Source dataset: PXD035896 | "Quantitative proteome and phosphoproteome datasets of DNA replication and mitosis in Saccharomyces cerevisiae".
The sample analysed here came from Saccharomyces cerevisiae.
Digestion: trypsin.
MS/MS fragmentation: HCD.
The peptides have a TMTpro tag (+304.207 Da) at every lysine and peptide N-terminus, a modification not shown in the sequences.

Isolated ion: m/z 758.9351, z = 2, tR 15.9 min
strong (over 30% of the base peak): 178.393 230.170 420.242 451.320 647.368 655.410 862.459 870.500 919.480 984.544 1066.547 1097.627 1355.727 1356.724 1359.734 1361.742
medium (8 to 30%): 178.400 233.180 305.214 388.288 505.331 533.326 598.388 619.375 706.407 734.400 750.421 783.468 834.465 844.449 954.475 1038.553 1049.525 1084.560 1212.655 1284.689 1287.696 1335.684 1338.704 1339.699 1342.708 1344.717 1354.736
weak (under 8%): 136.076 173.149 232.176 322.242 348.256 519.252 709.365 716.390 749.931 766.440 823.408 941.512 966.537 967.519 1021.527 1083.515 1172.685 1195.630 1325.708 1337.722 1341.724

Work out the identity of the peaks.
whole tag (305.214) | b(1) (420.242) | y(1) (451.320) | a(2) (505.331) | b(2) (533.326) | y(2) (598.388) | a(3) (619.375) | b(3) (647.368) | y(3) (655.410) | a(4) (706.407) | b(4)-H2O (716.390) | b(4) (734.400) | precursor-H2O^2 (749.931) | precursor-NH3^2 (750.421) | y(4)-NH3 (766.440) | y(4) (783.468) | a(5) (834.465) | b(5)-H2O (844.449) | b(5) (862.459) | y(5) (870.500) | b(6) (919.480) | y(6)-H2O (966.537) | y(6)-NH3 (967.519) | y(6) (984.544) | a(7) (1038.553) | b(7)-NH3 (1049.525) | b(7) (1066.547) | y(7) (1097.627)

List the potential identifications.
DINSQGFK
Certainty: very strong
Other candidates: nothing close

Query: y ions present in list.
y1, y2, y3, y4, y5, y6 and y7.